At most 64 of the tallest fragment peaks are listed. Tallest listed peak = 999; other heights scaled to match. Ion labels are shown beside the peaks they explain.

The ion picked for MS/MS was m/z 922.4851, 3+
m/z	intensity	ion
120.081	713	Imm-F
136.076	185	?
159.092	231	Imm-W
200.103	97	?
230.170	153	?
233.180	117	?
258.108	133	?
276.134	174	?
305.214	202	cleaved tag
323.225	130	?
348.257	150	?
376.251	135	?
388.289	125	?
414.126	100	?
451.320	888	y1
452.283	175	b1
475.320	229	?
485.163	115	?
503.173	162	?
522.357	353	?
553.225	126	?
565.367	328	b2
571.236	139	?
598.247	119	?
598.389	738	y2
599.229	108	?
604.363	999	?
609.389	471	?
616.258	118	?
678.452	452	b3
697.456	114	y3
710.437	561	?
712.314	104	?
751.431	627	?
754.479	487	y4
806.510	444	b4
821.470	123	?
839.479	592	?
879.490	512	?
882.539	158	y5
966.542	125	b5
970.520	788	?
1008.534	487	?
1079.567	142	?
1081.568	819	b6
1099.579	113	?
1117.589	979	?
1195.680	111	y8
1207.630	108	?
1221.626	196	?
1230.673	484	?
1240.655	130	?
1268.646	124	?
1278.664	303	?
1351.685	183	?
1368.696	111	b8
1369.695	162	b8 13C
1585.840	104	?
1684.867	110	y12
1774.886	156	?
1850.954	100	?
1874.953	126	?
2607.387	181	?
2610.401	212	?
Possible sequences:
1) (tmtpro)-FLIQC(cam)DWTMAGQQQGVFK(tmtpro) 0.99
Calculated mass: 2764.4326 Da; Precursor error: +0.3 ppm; Intensity explained: 35%; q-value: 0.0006; Organism: Rattus norvegicus; Precursor neutral mass: 2764.433 Da; Residues whose order the peaks leave open: W7-T8, M9-A10, G11-Q13

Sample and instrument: The sample comes from Rattus norvegicus. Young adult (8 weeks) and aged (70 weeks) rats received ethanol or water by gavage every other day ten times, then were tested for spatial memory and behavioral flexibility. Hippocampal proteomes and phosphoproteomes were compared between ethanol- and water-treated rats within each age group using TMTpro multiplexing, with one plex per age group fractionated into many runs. Proteolysis was carried out with trypsin. MS instrument: Q Exactive HF.